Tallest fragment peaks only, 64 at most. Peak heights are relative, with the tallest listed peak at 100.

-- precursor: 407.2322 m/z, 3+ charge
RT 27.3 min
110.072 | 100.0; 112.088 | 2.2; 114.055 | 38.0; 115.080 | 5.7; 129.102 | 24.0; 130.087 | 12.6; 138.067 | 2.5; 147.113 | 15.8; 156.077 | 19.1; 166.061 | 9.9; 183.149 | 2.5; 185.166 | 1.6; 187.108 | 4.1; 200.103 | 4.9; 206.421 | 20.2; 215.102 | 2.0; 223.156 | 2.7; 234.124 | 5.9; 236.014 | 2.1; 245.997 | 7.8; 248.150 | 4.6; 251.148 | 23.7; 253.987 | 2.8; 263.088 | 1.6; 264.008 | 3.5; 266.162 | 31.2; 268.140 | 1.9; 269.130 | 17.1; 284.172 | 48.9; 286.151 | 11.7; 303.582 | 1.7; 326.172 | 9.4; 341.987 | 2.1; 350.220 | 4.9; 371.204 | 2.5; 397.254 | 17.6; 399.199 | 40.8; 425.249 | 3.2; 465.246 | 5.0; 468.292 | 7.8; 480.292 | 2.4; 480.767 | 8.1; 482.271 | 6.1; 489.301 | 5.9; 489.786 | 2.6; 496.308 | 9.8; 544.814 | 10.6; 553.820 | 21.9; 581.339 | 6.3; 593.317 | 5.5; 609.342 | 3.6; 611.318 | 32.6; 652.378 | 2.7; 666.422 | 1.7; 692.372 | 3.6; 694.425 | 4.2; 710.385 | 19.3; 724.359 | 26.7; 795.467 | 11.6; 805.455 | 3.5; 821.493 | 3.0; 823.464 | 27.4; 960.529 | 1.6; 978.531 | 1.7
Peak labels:
110.072 imm H
112.088 imm R-NH3
114.055 b1
129.102 y1-H2O
130.087 y1-NH3
147.113 y1
200.103 b3++
215.102 a2
266.162 y2-H2O
268.140 internal ER-H2O
284.172 y2
286.151 internal ER
326.172 internal PLD
350.220 internal VIH
371.204 a3
397.254 y3
399.199 b3
465.246 internal DVIH
480.292 y8-H2O++
482.271 internal RPLD
489.301 y8++
544.814 y9-H2O++
553.820 y9++
581.339 a5
609.342 b5
724.359 b6
821.493 y7
What it could be:
1. [Acetyl]-AERPLDVIHK: 99%
Mods: acetylation on the N-terminus; Chemical formula: C54H90N16O16; Theoretical neutral mass: 1218.6721 Da; Precursor error: +2.2 ppm; Share of listed intensity explained: 61%; Backbone bonds with an ion: 8 of 9; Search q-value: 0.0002; Taxon: Pyrococcus furiosus; Observed mass: 1218.675 Da; Order taken from the database: P4-L5

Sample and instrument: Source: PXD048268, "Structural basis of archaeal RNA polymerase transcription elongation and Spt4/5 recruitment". Organism of origin: Pyrococcus furiosus. Sample conditions: strain: HisOnly; material: His-tag affinity eluate from cell lysate; genotype: plasmid expressing 6xHis-tag only; treatment: pulldown bait: His-tag only (control); time: 12 hours growth; medium: half-strength SME with yeast extract, peptone, pyruvate; setting: 95 °C, anaerobic. Proteolysis was carried out with trypsin. The instrument was Q Exactive HF.